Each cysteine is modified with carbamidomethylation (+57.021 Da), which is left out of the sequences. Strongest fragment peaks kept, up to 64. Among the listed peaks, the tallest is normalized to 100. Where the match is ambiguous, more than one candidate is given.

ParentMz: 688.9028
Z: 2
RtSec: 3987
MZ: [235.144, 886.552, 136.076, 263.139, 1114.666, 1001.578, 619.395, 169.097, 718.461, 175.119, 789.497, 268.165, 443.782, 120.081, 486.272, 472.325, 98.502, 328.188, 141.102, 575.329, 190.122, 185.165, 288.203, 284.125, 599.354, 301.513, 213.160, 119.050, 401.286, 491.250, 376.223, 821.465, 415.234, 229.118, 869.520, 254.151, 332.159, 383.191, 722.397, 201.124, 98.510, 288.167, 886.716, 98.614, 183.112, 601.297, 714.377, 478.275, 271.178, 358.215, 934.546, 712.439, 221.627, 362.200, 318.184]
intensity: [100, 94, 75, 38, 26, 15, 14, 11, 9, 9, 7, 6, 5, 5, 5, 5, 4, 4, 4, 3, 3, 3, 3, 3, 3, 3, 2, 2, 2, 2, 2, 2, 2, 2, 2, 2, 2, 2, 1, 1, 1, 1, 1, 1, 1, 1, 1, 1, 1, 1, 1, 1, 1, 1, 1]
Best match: YVLDPAVFAILR (0.99)
PTMs: none | Error: +3.4 ppm | Intensity explained: 93% | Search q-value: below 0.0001 | Protein: UTP--glucose-1-phosphate uridylyltransferase (galU, A0ABY6I6N6) | Protein positions: 212-223 | Taxon: Streptomyces peucetius | Neutral mass: 1375.791 Da
Peaks accounted for:
175.119 → y1
288.203 → y2
401.286 → y3
472.325 → y4
619.395 → y5
718.461 → y6
789.497 → y7
886.552 → y8
443.782 → y8++
1001.578 → y9
1114.666 → y10
263.139 → b2
376.223 → b3
491.250 → b4
271.178 → y2-NH3
869.520 → y8-NH3
358.215 → b3-H2O
235.144 → a2
141.102 → internal-PA-CO
169.097 → internal-PA
185.165 → internal-VL-CO
201.124 → internal-LD-CO
213.160 → internal-VL
229.118 → internal-LD
268.165 → internal-PAV
284.125 → internal-DPA
318.184 → internal-AVF
328.188 → internal-VLD
383.191 → internal-DPAV
415.234 → internal-PAVF
486.272 → internal-PAVFA
599.354 → internal-PAVFAI
120.081 → imm(F)
136.076 → imm(Y)
Probable second peptide in the scan: SDFPNQINNVLVFPGVFR, 3+, precursor 688.36. Ions: y4 478.275, y5 575.329, y6 722.397, y7 821.465, y8 934.546

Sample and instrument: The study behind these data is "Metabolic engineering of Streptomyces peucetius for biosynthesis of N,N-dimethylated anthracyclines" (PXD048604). The sample originates from Streptomyces peucetius subsp. caesius. Digestion protease: trypsin. Mass spectrometer Q Exactive HF, fragmentation HCD.